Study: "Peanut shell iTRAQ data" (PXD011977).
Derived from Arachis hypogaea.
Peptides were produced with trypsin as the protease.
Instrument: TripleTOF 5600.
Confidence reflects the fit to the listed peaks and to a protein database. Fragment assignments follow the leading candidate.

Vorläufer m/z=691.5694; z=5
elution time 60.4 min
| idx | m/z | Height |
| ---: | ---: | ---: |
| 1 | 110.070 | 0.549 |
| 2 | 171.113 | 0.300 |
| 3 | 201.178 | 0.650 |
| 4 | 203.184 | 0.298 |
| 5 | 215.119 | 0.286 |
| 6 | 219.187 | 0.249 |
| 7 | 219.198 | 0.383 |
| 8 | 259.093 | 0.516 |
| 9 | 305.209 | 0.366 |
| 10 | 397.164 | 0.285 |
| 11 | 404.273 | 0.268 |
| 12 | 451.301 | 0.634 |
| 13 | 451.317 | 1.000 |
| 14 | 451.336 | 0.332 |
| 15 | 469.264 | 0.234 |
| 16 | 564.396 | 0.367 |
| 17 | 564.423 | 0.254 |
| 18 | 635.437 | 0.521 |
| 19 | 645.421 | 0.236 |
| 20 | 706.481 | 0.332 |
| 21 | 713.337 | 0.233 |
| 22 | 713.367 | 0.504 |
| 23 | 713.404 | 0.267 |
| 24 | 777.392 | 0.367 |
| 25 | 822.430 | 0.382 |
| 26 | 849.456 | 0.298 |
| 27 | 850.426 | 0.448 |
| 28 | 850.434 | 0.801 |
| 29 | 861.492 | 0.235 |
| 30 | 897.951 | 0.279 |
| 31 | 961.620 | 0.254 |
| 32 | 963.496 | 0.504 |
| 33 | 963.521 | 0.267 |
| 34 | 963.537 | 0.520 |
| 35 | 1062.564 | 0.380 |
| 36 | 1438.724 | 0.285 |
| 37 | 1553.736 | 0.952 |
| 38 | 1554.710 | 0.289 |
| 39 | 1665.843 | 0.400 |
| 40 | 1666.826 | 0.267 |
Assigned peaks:
y1	451.317
b11	1553.736
b5	850.434
Imm-H	110.070
y3	635.437
b4	713.367
a5	822.430
b7	1062.564
b11^2+	777.392
y2	564.396
cleaved tag	305.209
y4	706.481
VA internal	171.113
b10	1438.724
b13^2+	897.951
b6	963.521
b12	1666.826
y7	961.620
Suggested sequence: [+304.2054]-YGTSHLVFNDDIQGTASVVLAGVVAALK[+304.2054]
P(correct): 90%
Runners-up: none close
Formula: C142[13C]14H253N39[15N]2O46
Theoretical neutral mass: 3452.9129 Da
Matched intensity: 51%
Bond coverage: 13 of 27
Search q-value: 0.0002
Neutral mass: 3452.811 Da